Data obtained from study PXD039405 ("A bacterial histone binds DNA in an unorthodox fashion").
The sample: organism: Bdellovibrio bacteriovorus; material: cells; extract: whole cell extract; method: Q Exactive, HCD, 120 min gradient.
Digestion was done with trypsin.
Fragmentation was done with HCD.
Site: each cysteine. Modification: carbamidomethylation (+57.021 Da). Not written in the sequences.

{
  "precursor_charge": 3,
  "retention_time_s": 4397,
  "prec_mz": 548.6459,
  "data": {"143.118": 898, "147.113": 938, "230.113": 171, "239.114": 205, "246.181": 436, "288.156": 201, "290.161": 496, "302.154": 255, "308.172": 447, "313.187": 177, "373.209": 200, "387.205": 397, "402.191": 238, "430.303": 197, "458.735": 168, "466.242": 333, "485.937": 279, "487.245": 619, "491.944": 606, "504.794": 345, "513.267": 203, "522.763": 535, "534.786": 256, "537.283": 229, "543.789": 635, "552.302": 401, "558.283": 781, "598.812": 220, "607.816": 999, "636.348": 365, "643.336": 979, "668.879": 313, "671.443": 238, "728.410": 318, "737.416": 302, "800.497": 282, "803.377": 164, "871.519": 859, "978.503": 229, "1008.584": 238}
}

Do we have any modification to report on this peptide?
No, none.

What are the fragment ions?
{"a2+": 143.118, "y1+": 147.113, "TQ internal": 230.113, "HT internal": 239.114, "y2+": 246.181, "b3-H2O+": 290.161, "b3+": 308.172, "LQA internal": 313.187, "b7++": 387.205, "y4+": 430.303, "HTQV internal": 466.242, "b9++": 487.245, "y13+++": 491.944, "y9++": 504.794, "b10-H2O++": 534.786, "b5+": 537.283, "b10++": 543.789, "b11-H2O++": 598.812, "b11++": 607.816, "b6+": 636.348, "b12++": 643.336, "y12++": 668.879, "y6+": 671.443, "y13-H2O++": 728.410, "y13++": 737.416, "y8+": 871.519, "y9+": 1008.584}

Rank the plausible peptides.
GIHTQVHAELQALVK 99%